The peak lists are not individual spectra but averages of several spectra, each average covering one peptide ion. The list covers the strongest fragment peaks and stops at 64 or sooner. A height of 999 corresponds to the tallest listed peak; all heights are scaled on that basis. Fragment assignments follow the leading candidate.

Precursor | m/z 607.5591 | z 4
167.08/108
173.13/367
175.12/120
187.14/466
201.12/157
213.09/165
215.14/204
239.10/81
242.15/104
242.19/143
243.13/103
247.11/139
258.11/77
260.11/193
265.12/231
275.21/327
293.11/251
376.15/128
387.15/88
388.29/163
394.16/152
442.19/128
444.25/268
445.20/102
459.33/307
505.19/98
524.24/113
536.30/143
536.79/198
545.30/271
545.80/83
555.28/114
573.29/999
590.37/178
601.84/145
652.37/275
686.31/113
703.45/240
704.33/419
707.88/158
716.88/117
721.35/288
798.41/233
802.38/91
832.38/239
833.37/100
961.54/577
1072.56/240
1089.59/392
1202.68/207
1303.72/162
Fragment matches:
275.21  y2
388.29  y3
459.33  y4
590.37  y5
703.45  y6
961.54  y8
1089.59  y9
545.30  y9^2+
1202.68  y10
601.84  y10^2+
1303.72  y11
652.37  y11^2+
716.88  y12^2+
798.41  y13^2+
444.25  b4
573.29  b5
704.33  b6
832.38  b7
1072.56  y9-NH3
536.30  y9-H2O^2+
536.79  y9-NH3^2+
707.88  y12-H2O^2+
555.28  b5-H2O
686.31  b6-H2O
187.14  internal TL-CO
215.14  internal TL
242.15  internal LQ
242.19  internal LK
243.13  internal LE
258.11  internal QE
260.11  internal MQ
265.12  internal YE-CO
293.11  internal YE
376.15  internal YET-H2O
387.15  internal QEE
394.16  internal YET
445.20  internal SDLE
545.80  y9^2+ isotope
833.37  b7 isotope
Best candidate: KSDLEMQYETLQEELMALKK, probability 99%
Modified residues: none
Chemical formula: C105H175N25O36S2
Calculated monoisotopic mass: 2426.2073 Da
Share of listed intensity explained: 83%
From protein: Keratin, type I cytoskeletal 9 (KRT9, P35527)
Residues: 271-290

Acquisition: Species sampled: Homo sapiens. Precursors were fragmented using HCD.